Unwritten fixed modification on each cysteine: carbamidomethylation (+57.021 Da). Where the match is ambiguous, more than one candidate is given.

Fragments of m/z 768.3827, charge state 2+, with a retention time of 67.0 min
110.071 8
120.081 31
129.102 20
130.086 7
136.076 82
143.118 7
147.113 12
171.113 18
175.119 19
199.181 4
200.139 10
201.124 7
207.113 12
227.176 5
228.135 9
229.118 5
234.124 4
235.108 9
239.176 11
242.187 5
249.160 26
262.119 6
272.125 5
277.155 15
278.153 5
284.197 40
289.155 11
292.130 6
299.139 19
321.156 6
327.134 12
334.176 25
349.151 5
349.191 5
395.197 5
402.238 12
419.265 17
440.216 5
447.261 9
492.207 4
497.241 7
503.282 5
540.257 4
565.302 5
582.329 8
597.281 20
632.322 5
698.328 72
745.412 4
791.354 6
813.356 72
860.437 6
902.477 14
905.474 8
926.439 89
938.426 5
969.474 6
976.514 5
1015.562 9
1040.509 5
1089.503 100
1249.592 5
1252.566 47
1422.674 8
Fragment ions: y1 +R 175.119; y4 +AMY 540.257; y5 +G 597.281; y6 +T 698.328; y7 +D 813.356; y8 +L 926.439; y9 +Y 1089.503; y10 +Y 1252.566; y12 +GL 1422.674; b2 +LG 171.113; b3 +L 284.197; b4 +Y 447.261; y2-NH3 321.156; a2 143.118; a4 419.265; int. LD-CO 201.124; int. LD 229.118; int. YY-CO 299.139; int. YY 327.134; int. LYY 440.216; int. GLYY 497.241; immonium Y 136.076
Best candidate: LGLYYLDTGAMYR
Certainty: 99%
Theoretical neutral mass: 1534.7490 Da | Mass error: +1.2 ppm | Explained intensity: 64% | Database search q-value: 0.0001 | From protein: Cytidylate kinase (cmk, A0A857DJ83) | Protein positions: 32-44 | Taxon: Dehalobacter restrictus | Order not shown by the fragments: A10-Y12
Probable second peptide in the scan: IYGADGVDFIGSSSADIENIEK [z=3] - y1 147.113; b2 277.155; b3 334.176; y4 503.282; y5 632.322; y6 745.412; b8 791.354; y7 860.437; b9 938.426; y12 1249.592

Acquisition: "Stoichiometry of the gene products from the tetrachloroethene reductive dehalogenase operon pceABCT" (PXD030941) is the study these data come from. Species: Dehalobacter restrictus. The sample was digested using trypsin. Mass spectrometer Orbitrap Exploris 480, fragmentation HCD.